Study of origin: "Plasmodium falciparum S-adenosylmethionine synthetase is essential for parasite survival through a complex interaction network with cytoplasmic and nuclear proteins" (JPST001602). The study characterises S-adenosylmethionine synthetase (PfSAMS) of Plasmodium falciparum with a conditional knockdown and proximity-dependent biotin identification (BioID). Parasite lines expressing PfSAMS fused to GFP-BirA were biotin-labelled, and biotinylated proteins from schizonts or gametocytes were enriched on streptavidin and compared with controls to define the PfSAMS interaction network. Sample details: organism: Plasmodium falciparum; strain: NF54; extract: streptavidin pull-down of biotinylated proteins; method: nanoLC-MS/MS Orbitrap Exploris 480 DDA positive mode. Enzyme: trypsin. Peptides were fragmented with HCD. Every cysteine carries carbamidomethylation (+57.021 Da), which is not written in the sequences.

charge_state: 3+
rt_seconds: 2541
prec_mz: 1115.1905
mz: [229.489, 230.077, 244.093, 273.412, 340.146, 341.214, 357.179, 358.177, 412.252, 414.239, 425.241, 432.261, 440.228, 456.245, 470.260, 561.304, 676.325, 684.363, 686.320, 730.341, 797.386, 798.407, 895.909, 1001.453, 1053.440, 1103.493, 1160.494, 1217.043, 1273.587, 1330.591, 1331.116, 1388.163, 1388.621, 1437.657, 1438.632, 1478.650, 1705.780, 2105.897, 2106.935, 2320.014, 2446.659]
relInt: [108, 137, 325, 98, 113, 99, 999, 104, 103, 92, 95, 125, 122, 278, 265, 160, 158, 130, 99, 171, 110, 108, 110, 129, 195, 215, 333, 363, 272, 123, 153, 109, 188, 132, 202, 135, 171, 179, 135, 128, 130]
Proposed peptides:
* INEIVDNIIDVNSDECNLSHEMIDEWVK	90%
PTMs: only the fixed ones
Theoretical neutral mass: 3342.5384 Da
Precursor error: +3.4 ppm
Bond coverage: 11 of 27
Neutral mass: 3342.550 Da
Stretches of unproven order: I1-E3, V5-D6, D10-V11, N12-L18, S19-I23, W26-K28
Identified fragments:
432.261 y3
561.304 y4
676.325 y5
1273.587 y10
2105.897 y17
1053.440 y17²⁺
2320.014 y19
1160.494 y19²⁺
1217.043 y20²⁺
1330.591 y22²⁺
1437.657 y24²⁺
357.179 b3
470.260 b4
684.363 b6
798.407 b7
340.146 b3-NH3
230.077 int(DN)
244.093 int(NE)
456.245 int(NEIV)